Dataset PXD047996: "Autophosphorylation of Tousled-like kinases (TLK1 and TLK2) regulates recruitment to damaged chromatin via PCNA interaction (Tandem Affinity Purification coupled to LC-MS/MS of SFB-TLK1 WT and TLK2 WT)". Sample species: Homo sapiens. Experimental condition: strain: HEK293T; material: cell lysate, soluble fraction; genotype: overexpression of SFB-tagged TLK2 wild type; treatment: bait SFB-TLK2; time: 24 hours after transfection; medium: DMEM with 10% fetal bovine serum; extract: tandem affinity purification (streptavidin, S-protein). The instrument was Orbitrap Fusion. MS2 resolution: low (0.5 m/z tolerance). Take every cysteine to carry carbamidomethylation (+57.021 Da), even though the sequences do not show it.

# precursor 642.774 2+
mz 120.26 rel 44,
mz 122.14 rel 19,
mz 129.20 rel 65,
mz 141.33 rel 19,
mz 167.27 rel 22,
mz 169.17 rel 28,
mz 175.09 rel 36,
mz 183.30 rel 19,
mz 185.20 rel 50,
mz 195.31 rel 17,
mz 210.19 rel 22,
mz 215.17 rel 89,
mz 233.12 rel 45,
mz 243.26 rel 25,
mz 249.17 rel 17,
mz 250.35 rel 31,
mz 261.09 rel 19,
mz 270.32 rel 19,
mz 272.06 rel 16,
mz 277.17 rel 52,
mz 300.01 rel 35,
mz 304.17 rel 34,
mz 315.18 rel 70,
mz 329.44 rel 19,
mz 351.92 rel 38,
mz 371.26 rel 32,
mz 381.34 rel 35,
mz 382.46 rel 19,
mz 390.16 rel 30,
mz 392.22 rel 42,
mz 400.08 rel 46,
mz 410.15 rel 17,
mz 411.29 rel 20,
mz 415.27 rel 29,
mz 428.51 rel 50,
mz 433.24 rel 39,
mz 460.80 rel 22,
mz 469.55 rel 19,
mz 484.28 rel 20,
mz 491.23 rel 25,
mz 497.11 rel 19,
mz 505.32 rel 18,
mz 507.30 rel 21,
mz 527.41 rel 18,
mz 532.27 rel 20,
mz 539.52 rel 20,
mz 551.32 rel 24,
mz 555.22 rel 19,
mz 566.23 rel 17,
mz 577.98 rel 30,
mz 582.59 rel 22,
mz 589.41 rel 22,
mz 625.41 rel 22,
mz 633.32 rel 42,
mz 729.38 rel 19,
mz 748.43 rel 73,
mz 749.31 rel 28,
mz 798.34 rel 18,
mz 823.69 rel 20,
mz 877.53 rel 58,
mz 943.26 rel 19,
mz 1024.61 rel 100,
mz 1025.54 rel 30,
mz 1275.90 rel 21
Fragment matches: 1024.61 [y8], 748.43 [y6], 877.53 [y7], 233.12 [a2], 120.26 [F immonium], 633.32 [y5], 433.24 [y3], 175.09 [y1], 304.17 [y2], 390.16 [b3-H2O], 1025.54 [y8 isotope], 415.27 [y3-H2O], 749.31 [y6 isotope], 532.27 [y4], 261.09 [b2]
Putative IDs:
1. EMFEDTVEER (80%)
2. (+42.01)-AM(+15.99)FEDTVEER (10%)
Precursor neutral mass: 1283.533 Da